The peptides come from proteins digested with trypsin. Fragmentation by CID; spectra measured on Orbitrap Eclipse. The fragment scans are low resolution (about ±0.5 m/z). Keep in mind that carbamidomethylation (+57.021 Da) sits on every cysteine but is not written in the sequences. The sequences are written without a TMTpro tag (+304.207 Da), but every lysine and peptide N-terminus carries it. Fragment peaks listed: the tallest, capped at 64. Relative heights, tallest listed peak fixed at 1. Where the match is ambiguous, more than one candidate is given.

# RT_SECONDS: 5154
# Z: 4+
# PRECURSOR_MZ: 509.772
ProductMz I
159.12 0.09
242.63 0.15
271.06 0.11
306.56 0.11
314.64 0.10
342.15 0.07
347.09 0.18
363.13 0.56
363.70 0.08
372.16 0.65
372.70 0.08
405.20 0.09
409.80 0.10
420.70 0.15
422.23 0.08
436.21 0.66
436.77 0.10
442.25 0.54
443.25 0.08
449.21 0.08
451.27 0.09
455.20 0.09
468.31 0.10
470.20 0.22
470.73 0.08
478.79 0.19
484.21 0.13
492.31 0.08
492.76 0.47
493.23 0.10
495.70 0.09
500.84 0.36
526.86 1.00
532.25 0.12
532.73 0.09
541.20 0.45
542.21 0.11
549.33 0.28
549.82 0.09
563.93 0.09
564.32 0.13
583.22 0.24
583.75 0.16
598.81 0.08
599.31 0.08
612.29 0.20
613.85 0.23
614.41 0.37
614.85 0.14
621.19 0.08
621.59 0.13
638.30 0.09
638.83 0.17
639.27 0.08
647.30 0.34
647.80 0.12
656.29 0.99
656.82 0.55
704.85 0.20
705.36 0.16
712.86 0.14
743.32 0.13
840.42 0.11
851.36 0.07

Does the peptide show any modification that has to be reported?
No modifications to list.

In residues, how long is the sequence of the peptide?
Length: 15 residues.

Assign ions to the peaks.
imm. W = 159.12, y7+++ or y4++ = 242.63, b2++ = 314.64, y3 = 347.09, y7++ = 363.13, b3++ = 372.16, y8++ = 420.70, b4++ = 436.21, b1 = 442.25, b1 M+1 = 443.25, y4 = 484.21, b5++ = 492.76, y10++ = 526.86, y5 = 541.20, y5 M+1 = 542.21, b6++ = 549.33, y11++ or b13+++ = 583.22, b7++ = 598.81, y6 = 612.29, y12++ = 647.30, b8++ = 656.29, y13++ = 704.85, b9++ = 712.86, b3 = 743.32, y8 = 840.42

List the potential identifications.
HWDQILVDLAGHGDR
Assignment confidence: 0.99

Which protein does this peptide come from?
Hydrolase, alpha/beta hydrolase fold family (KY5_5539, A0A291QGA2), residues 313 to 327.

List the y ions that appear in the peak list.
y3, y4, y5, y6, y7, y8, y10, y12 and y13.

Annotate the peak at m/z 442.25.
The ion b1 gives the peak at m/z 442.25; it corresponds to the first residue (H), charge 1+.

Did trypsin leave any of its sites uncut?
No.